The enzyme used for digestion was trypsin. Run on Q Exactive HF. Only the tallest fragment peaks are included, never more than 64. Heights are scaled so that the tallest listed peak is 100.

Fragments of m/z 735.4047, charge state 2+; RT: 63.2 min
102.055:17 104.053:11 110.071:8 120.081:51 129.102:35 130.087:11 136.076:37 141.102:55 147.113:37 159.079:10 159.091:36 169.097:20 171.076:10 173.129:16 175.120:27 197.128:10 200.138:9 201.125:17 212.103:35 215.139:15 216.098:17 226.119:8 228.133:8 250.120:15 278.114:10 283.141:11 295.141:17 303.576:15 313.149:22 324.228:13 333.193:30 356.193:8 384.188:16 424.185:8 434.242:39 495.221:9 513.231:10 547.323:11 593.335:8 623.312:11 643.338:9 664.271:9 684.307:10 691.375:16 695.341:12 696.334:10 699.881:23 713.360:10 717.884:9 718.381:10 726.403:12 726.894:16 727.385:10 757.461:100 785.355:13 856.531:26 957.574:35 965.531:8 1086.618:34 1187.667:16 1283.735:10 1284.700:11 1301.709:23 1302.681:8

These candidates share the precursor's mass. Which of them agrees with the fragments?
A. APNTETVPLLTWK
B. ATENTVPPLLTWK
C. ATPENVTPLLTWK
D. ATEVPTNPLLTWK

Answer: A
The counts of b and y ions that match are 15 for A, 7 for B, 9 for C and 7 for D.

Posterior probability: 0.99
Marked peaks:
ion	m/z
E immonium	102.055
y1-H2O	129.102
y1-NH3	130.087
a2	141.102
y1	147.113
W immonium	159.091
b2	169.097
TV-CO internal	173.129
VP internal	197.128
TV internal	201.125
PN internal	212.103
LT internal	215.139
NT internal	216.098
b3	283.141
PNT-H2O internal	295.141
PNT internal	313.149
PLL internal	324.228
y2	333.193
a4	356.193
b4	384.188
y3	434.242
b5-H2O	495.221
b5	513.231
y4	547.323
y12-NH3++	691.375
b7-H2O	695.341
y12++	699.881
parent-H2O++	726.403
parent-NH3++	726.894
y6	757.461
y7	856.531
y8	957.574
y9	1086.618
y10	1187.667
y11	1301.709